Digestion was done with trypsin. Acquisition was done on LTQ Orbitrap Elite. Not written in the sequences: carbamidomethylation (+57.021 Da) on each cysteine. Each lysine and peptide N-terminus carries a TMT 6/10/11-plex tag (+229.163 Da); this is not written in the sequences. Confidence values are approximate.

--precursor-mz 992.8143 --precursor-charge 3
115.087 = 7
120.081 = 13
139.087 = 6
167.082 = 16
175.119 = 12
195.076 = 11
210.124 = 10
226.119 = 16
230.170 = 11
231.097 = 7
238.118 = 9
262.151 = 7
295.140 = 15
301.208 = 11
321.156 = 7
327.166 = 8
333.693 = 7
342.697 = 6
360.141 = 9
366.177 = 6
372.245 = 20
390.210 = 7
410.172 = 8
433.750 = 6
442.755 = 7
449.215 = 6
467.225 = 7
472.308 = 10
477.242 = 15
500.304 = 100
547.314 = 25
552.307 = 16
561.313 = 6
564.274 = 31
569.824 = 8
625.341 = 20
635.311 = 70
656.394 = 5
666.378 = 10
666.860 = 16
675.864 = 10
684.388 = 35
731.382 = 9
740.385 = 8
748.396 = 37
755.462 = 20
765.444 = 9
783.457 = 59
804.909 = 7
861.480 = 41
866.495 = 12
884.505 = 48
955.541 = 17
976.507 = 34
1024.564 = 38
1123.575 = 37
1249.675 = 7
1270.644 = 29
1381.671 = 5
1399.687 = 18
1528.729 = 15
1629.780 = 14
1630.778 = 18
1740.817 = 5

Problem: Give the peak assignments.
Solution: y(1) (175.119) | y(2) (262.151) | y(3) (390.210) | y(4) (477.242) | y(5) (564.274) | y(6) (635.311) | y(7) (748.396) | y(8) (861.480) | y(9) (976.507) | y(10) (1123.575) | y(11) (1270.644) | y(12) (1399.687) | y(13) (1528.729) | y(14) (1629.780) | b(1) (301.208) | b(2) (372.245) | b(3) (500.304) | b(5) (684.388) | b(6) (783.457) | b(7) (884.505) | b(8) (955.541) | y(12)-H2O (1381.671) | y(15)-NH3 (1740.817) | b(5)-H2O (666.378) | b(6)-H2O (765.444) | b(7)-H2O (866.495) | b(9)-H3PO4 (1024.564) | b(11)-H3PO4 (1249.675) | a(3) (472.308) | a(5) (656.394) | a(6) (755.462) | int. QP (226.119) | int. TE (231.097) | int. PQT (327.166) | int. TEE (360.141) | int. FFD (410.172) | imm(F) (120.081) | whole tag (230.170) | y(14) M+1 (1630.778)

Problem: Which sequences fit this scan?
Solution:
#1 AAQPSVTAS(+79.97)PQTEEFFDLIASSQSR (prob. 0.99)

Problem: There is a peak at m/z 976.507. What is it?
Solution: The signal at m/z 976.507 corresponds to y(9), namely the last 9 residues (DLIASSQSR), charge 1+.